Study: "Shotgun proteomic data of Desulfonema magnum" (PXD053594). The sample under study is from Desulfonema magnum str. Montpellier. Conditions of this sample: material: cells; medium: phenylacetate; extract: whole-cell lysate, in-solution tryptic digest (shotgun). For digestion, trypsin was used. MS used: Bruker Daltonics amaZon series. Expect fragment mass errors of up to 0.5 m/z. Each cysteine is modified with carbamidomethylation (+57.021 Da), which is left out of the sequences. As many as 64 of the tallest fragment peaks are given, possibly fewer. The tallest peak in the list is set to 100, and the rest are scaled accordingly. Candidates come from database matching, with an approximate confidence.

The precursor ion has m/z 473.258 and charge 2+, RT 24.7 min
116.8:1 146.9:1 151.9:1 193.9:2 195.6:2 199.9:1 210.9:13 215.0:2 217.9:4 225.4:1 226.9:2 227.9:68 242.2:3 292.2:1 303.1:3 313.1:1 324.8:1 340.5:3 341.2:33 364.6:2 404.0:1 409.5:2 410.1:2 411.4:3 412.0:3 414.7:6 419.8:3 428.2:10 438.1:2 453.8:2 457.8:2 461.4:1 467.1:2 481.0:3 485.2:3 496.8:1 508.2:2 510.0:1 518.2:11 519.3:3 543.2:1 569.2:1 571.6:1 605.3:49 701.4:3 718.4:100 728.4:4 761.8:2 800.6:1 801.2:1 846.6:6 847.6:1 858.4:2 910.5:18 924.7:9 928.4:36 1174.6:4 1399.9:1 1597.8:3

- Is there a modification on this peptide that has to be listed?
  Negative.

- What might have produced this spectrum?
  VQISGGGEAK (0.99)

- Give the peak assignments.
    217.9 y2
  518.2 y6
  605.3 y7
  303.1 y7++
  718.4 y8
  846.6 y9
  227.9 b2
  341.2 b3
  428.2 b4
  485.2 b5
  728.4 b8
  701.4 y8-NH3
  414.7 y9-H2O++
  210.9 b2-NH3
  410.1 b4-H2O
  411.4 b4-NH3
  519.3 y6 13C
  847.6 y9 13C